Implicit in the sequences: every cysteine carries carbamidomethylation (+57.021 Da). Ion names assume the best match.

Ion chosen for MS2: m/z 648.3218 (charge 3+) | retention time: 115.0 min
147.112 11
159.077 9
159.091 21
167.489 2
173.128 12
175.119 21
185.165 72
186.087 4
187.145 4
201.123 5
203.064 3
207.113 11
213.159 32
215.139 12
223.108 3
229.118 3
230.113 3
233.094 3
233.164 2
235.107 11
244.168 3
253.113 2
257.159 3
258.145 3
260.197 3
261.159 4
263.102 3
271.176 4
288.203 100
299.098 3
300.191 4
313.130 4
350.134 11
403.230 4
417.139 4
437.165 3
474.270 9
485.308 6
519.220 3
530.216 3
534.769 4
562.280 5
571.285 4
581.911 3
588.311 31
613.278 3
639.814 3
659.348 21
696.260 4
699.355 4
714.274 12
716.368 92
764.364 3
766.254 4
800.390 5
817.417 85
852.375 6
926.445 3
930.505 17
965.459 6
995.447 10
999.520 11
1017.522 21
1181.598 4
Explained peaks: y1 +R (175.119); y2 +I (288.203); y3 +D (403.230); y4 +A (474.270); y5 +N (588.311); y6 +A (659.348); y7 +G (716.368); y8 +T (817.417); y9 +L (930.505); y10 +S (1017.522); b2 +LV (213.159); b3 +S (300.191); b5 +FD (562.280); y2-17 (271.176); y5-17 (571.285); y8-17 (800.390); y10-18 (999.520); b9-18 (995.447); a2 (185.165); int(TG) (159.077); int(SL-28) (173.128); int(AN) (186.087); int(LT-28) (187.145); int(SL) (201.123); int(DS) (203.064); int(SF-28) (207.113); int(LT) (215.139); int(DI) (229.118); int(TGA) (230.113); int(SF) (235.107); int(FD) (263.102); int(SFD) (350.134); int(SFDS) (437.165)
Candidate: LVSFDSNYSLTGANADIR [0.99]
Mass error: +0.2 ppm
Intensity explained: 82%
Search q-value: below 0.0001
Stretches of unproven order: L1-V2, F4-D5, S6-Y8

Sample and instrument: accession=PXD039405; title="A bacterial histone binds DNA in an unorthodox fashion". The sample: organism: Bdellovibrio bacteriovorus; material: cells; extract: whole cell extract; method: Q Exactive, HCD, 120 min gradient. The protease here was trypsin. Precursor fragmentation: HCD.